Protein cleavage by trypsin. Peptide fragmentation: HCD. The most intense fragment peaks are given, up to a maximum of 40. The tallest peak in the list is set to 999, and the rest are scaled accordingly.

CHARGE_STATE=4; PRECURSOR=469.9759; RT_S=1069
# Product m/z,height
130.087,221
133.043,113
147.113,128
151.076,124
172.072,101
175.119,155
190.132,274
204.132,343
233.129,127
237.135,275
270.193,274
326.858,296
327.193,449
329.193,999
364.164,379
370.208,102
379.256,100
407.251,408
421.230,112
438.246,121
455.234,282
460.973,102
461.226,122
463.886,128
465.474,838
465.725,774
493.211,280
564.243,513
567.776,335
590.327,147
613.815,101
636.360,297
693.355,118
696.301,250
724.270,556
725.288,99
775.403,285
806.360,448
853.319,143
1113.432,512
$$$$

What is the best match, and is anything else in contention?
RIHTGAKPYEC(cam)AEC(cam)GK
Probability correct: 99%

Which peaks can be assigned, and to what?
y1-NH3: 130.087
imm(C(cam)): 133.043
y1: 147.113
y2: 204.132
b2: 270.193
y3: 364.164
a3: 379.256
b3: 407.251
prec-H2O++++: 465.474
prec-NH3++++: 465.725
y4: 493.211
y5: 564.243
b6: 636.360
y6: 724.270
y7: 853.319
y9: 1113.432